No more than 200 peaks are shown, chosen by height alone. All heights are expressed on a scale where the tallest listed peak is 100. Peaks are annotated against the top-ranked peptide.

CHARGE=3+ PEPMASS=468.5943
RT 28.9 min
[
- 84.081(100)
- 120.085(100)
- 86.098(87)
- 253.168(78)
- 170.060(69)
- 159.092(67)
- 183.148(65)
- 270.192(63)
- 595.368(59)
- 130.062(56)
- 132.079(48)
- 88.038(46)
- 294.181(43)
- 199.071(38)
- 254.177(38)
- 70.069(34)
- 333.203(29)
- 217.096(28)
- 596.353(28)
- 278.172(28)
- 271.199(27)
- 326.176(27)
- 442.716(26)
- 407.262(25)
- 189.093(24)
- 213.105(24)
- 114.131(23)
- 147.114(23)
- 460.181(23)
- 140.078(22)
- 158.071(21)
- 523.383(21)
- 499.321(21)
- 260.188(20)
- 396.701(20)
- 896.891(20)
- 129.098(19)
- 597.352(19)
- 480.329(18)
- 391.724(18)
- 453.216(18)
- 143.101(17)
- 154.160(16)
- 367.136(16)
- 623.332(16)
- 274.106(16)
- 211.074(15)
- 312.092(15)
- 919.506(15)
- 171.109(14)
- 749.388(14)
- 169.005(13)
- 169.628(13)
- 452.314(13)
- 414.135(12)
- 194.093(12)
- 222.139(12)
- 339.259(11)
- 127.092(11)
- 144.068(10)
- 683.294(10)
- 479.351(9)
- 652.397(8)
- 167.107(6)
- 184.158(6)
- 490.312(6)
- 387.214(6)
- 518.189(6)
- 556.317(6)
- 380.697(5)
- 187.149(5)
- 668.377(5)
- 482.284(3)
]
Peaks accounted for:
147.114  y1
294.181  y2
407.262  y3
623.332  y5
270.192  b2
480.329  b4
595.368  b5
129.098  y1-H2O
490.312  y4-H2O
396.701  y6-NH3++
253.168  b2-NH3
339.259  a3
326.176  internal PLD
518.189  internal DWDT
84.081  imm K-NH3
86.098  imm L/I
88.038  imm D
159.092  imm W
271.199  b2 isotope
Proposed peptide: LRPLDWDTLFK
Conf.: near certain
Mods: none; Formula: C67H102N16O17; Monoisotopic mass: 1402.7609 Da; Error: +0.1 ppm; Matched intensity: 39%; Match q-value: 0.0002; Source protein: Pyruvate dehydrogenase E1 component subunit beta (LOC412522, A0A7M7RBA3); Species: Apis mellifera; Specificity: one end was not made by the enzyme; Order not shown by the fragments: L1-R2, P3-L4, D7-T8

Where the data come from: The sample was taken from Apis mellifera. Semen from mature males pooled, sperm pelleted by repeated centrifugation in Hayes solution; trypsin digestion; MudPIT: strong cation exchange then C18 reverse-phase HPLC on Agilent QTOF; 2D PAGE spots on C18 with Agilent ion trap. Conditions of this sample: material: sperm; time: adult male, 2-3 weeks after emergence; method: MudPIT, strong cation exchange then C18, Agilent QTOF. enzyme=trypsin.